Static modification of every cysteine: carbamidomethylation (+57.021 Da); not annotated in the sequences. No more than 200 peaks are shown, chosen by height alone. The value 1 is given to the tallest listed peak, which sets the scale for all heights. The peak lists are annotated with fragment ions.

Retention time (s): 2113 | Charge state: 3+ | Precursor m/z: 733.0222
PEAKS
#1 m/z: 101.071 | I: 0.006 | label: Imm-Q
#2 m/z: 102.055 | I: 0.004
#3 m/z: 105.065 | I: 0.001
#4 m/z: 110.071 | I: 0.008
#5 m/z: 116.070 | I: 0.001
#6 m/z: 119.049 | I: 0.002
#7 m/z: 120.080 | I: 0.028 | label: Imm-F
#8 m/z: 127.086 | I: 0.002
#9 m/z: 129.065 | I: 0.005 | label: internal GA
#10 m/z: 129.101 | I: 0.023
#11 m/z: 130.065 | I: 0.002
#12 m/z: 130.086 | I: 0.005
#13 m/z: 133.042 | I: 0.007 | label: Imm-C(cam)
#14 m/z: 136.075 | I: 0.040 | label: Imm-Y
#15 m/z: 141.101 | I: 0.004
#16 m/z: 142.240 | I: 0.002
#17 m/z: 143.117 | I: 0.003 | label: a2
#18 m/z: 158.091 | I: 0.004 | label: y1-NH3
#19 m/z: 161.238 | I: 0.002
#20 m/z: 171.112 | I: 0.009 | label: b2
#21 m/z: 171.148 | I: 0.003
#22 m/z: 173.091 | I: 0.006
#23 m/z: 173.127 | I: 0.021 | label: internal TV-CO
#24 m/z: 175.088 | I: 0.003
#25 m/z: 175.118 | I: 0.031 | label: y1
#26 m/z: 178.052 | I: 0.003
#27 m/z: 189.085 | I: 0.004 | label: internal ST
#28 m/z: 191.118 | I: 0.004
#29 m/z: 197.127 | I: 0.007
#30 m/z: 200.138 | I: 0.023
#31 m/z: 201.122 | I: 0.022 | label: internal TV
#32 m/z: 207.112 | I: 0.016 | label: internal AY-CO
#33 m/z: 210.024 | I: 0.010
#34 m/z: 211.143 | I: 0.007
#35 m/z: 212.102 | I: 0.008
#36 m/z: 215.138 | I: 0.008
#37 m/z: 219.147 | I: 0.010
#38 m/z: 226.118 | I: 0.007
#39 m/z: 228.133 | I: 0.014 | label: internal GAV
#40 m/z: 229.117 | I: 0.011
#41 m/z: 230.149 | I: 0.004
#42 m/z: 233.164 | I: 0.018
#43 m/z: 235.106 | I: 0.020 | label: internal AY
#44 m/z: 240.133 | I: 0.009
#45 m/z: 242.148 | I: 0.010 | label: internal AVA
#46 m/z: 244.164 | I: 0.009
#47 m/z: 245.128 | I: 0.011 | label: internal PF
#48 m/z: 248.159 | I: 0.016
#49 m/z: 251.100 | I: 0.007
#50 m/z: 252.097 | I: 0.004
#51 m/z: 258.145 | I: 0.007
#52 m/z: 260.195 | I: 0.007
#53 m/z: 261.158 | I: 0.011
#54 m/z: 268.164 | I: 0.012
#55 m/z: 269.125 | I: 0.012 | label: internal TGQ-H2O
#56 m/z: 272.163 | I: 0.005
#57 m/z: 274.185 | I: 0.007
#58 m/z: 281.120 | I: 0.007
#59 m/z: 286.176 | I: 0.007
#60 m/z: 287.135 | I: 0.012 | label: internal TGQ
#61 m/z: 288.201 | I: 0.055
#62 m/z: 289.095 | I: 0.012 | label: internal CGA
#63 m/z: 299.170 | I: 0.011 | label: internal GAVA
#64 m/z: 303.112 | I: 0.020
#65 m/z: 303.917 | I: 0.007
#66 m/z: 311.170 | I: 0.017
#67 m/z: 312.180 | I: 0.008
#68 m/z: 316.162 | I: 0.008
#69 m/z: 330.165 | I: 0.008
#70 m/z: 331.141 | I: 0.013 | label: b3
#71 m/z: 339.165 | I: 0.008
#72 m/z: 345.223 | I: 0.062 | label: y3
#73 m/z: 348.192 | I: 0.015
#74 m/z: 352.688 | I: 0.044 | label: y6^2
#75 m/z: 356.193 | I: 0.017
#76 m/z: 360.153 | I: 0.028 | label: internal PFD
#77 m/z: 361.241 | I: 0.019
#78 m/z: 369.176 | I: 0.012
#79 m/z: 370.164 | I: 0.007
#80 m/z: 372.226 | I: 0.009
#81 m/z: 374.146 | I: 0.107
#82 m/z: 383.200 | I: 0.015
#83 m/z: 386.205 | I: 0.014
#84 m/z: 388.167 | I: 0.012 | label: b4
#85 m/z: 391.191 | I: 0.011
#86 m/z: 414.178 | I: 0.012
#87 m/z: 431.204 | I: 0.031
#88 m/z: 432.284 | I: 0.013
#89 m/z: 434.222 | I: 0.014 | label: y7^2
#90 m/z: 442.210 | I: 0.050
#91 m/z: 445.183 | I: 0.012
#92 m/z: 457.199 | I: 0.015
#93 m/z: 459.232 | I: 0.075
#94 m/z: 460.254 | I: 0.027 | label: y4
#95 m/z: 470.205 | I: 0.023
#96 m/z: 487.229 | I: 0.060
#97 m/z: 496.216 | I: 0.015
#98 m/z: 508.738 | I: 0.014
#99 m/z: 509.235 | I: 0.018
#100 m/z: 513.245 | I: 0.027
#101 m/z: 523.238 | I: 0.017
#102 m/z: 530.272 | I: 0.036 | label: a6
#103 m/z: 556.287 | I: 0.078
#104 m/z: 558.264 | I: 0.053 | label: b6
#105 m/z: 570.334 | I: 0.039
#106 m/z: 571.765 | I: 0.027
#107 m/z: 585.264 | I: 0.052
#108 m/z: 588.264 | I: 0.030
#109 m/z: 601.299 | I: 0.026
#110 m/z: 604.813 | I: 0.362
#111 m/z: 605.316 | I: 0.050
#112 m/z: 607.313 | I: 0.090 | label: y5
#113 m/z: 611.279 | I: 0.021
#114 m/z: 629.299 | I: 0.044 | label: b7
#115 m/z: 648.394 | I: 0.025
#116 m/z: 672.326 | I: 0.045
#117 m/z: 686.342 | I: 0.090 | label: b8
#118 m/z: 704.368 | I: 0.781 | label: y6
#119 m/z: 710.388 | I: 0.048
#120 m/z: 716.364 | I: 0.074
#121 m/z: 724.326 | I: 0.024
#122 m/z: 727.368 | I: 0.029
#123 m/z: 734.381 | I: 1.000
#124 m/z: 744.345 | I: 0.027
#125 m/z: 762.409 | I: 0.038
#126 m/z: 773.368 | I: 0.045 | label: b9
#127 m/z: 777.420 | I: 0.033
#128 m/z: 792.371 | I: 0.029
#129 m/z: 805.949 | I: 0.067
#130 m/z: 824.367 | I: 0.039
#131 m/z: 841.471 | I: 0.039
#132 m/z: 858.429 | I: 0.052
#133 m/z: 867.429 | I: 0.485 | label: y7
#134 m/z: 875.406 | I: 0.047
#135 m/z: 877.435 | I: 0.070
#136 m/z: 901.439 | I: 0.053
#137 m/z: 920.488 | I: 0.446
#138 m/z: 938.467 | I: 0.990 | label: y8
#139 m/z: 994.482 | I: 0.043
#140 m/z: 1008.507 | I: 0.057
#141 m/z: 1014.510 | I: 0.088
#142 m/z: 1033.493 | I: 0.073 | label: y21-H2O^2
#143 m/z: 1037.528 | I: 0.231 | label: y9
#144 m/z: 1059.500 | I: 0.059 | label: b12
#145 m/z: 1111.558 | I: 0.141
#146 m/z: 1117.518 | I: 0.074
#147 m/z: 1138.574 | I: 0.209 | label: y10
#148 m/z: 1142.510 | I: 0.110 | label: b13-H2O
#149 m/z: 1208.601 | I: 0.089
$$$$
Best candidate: LGCGAVAGSTGQTVAYPFDVAR (95%)
Mass error: -8.4 ppm | Protein: Mitochondrial carrier protein (PPAR00522_LOCUS17416, A0A7S0YN92) | Protein positions: 237-258 | Order not shown by the fragments: L1-G2, A5-V6, T10-Q12, V20-A21

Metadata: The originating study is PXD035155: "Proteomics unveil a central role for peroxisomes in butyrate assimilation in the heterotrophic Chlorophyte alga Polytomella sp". The biological source of the sample is Polytomella sp. SAG 198.80. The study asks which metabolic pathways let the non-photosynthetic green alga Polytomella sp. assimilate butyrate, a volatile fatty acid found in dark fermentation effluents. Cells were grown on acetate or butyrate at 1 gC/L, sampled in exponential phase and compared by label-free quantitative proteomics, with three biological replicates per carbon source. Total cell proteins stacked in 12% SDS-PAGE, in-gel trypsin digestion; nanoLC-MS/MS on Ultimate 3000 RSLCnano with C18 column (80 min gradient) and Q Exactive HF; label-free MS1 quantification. Experimental condition: strain: SAG 198.80; material: cells; medium: HAP medium with acetate (1 gC/L); time: exponential growth phase. The peptides result from digestion with trypsin. Acquisition instrument: Q Exactive HF.